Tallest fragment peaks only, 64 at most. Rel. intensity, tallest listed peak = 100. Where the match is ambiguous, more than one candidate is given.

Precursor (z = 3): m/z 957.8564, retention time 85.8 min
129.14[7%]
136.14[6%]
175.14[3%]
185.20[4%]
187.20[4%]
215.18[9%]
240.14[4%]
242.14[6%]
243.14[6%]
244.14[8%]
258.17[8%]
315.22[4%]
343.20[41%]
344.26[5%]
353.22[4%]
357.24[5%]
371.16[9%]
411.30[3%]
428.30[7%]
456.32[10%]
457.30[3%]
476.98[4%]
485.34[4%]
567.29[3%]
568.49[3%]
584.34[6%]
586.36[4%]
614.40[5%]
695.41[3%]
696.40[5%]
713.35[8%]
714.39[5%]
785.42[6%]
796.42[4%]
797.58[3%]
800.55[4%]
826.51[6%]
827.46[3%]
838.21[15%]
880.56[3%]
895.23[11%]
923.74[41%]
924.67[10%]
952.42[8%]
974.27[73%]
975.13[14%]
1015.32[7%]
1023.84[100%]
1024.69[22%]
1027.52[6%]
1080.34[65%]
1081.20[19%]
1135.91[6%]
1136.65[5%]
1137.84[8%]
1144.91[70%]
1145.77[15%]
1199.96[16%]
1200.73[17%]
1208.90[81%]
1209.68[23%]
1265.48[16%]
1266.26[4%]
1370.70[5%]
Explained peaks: y1 (175.14); a2 (187.20); b2 (215.18); a3 (315.22); b3 (343.20); a4 (428.30); b4 (456.32); b4+i (457.30); b5-NH3 (567.29); b5 (584.34); b6-H2O (695.41); b6-NH3 (696.40); b6 (713.35); b6+i (714.39); b7 (826.51); b7+i (827.46); y15^2 (838.21); y16^2 (895.23); y17^2 (923.74); y18^2 (974.27); y19^2 (1023.84); y20^2 (1080.34); y10 (1136.65); y21^2 (1144.91); y22-H2O^2 (1199.96); y22^2 (1208.90); y23^2 (1265.48)
Assignment: VDQIQEIVTGNPTVIKMVVSFNRGAR
Reliability: very likely
Mods: none
Elemental formula: C125H211N37O38S
Precursor error: +1.3 ppm
Share of listed intensity explained: 69%
Source protein: Ras GTPase-activating-like protein IQGAP1 (IQGAP1, P46940)
Residues whose order the peaks leave open: V1-D2, P12-K16, M17-A25

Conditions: The analysed material came from Homo sapiens. The digesting enzyme was trypsin. The peptide ions were fragmented by HCD; the mass spectrometer was Orbitrap Fusion. Low-resolution MS/MS; allow 0.5 m/z on fragment masses.